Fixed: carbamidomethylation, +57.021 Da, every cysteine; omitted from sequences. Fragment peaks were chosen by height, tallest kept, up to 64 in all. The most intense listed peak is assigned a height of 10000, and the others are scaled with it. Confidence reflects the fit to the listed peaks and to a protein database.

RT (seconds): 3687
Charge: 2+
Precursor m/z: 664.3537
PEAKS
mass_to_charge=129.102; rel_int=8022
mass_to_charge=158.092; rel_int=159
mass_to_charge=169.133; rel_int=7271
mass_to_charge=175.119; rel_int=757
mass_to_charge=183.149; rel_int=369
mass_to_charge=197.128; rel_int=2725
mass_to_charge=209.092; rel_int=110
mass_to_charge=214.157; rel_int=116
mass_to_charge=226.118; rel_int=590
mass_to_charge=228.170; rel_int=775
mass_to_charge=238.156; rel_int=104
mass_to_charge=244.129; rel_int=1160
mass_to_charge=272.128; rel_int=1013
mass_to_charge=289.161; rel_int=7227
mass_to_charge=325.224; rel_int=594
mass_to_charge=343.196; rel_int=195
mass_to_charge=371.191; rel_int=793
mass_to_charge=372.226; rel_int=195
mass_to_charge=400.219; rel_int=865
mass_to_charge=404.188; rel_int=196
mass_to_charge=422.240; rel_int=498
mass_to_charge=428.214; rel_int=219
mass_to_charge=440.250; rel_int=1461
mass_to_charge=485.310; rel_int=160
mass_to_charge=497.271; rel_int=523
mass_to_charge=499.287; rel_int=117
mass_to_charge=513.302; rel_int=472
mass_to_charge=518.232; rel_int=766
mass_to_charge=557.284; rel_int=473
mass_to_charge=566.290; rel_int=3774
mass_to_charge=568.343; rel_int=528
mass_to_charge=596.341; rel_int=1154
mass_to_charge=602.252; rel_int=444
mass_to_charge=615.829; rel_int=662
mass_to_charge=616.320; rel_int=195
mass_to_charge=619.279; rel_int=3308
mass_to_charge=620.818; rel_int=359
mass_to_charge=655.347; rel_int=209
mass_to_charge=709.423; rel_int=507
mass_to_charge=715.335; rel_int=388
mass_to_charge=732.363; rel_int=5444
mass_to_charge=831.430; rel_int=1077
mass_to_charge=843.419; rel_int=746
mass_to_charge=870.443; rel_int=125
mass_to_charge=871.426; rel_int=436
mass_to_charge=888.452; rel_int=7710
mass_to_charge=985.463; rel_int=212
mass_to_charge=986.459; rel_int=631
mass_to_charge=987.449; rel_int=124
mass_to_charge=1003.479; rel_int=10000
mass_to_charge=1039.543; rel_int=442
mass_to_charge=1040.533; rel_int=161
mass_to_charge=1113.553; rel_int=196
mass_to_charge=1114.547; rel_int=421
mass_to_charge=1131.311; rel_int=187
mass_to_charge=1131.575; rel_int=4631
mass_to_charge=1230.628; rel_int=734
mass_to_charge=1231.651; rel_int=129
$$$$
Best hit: PVKDGVITNDNR - near certain
PTMs: none
Mass error: +2.8 ppm
Explained intensity: 82%
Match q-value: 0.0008
Protein's organism: Streptococcus mutans
Order taken from the database: none
Peak labels:
- y1-17, 158.092
- a2, 169.133
- y1, 175.119
- b2, 197.128
- int(VK), 228.170
- int(KD), 244.129
- y2, 289.161
- b3, 325.224
- int(VKD), 343.196
- int(VKDG), 400.219
- y3, 404.188
- b4-18, 422.240
- b4, 440.250
- b5, 497.271
- y4, 518.232
- y10-18^2, 557.284
- y10^2, 566.290
- a6, 568.343
- b6, 596.341
- y5-17, 602.252
- y11^2, 615.829
- y5, 619.279
- parent-18^2, 655.347
- b7, 709.423
- y6-17, 715.335
- y6, 732.363
- y7, 831.430
- y8-18, 870.443
- y8-17, 871.426
- y8, 888.452
- y9-18, 985.463
- y9-17, 986.459
- y9, 1003.479
- b10, 1039.543
- y10-18, 1113.553
- y10-17, 1114.547
- y10, 1131.575

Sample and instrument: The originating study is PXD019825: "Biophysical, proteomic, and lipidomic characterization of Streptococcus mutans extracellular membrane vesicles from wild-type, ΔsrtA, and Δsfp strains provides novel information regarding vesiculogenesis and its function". Sample source (organism): Streptococcus mutans serotype C. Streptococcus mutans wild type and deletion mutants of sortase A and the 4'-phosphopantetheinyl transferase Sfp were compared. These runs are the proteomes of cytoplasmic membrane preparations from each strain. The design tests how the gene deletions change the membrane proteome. Conditions of this sample: material: cytoplasmic membrane; medium: Terleckyj defined medium; genotype: sfp deletion. Digestion of the proteins employed trypsin. Mass spectrometer used: Q Exactive HF.